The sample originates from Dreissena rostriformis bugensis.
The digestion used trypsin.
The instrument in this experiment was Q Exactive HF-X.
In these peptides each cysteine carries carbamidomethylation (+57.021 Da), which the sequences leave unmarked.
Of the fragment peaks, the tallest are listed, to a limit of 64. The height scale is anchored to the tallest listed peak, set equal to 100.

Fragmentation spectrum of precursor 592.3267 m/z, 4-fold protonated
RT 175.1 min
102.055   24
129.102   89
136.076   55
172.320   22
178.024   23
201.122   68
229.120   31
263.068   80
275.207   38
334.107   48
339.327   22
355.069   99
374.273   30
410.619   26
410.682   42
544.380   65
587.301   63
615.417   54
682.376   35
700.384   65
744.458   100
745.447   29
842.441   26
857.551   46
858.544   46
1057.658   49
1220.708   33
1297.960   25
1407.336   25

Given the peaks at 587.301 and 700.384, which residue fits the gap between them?
Gap: 113.083 | Match: leucine or isoleucine (L/I) | Residue mass: 113.084

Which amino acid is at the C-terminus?
K, that is, lysine.

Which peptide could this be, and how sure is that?
DLKETILDM[+15.9949]AYSLIEAGIVKK (high, 99%)

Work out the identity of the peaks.
y2: 275.207
y3: 374.273
y5: 544.380
y6: 615.417
y7: 744.458
y10: 1057.658
b2: 229.120
b5: 587.301
b6: 700.384
y1-H2O: 129.102
b6-H2O: 682.376
a2: 201.122
int. DM[+15.9949]: 263.068
int. DM[+15.9949]A: 334.107
Imm-E: 102.055
Imm-Y: 136.076

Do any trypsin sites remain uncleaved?
n = 2; after K3 and K20.

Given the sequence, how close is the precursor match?
Error in ppm: -1.6 (calculated m/z 592.3276).

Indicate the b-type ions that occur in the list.
b2, b5 and b6.